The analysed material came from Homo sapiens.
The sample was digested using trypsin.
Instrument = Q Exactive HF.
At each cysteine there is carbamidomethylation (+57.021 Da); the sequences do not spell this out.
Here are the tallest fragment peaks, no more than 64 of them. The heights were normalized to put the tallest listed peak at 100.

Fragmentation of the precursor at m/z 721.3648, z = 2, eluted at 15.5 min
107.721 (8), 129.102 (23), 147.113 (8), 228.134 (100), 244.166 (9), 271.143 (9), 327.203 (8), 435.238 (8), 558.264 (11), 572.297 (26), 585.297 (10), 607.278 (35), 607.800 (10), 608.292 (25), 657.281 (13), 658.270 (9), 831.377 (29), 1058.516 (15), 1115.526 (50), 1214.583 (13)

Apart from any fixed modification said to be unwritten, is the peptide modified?
No, none to report.

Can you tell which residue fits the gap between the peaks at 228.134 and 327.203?
It works out to 99.069, which fits valine (V) (residue mass 99.068).

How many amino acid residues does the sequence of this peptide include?
Number of residues: 14.

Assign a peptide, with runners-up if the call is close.
* INVGGGLSGDHCKK | confident

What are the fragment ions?
147.113 (y1), 435.238 (y3), 572.297 (y4), 831.377 (y7), 1115.526 (y11), 558.264 (y11++), 1214.583 (y12), 607.800 (y12++), 228.134 (b2), 327.203 (b3), 129.102 (y1-H2O)

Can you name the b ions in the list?
b2 and b3.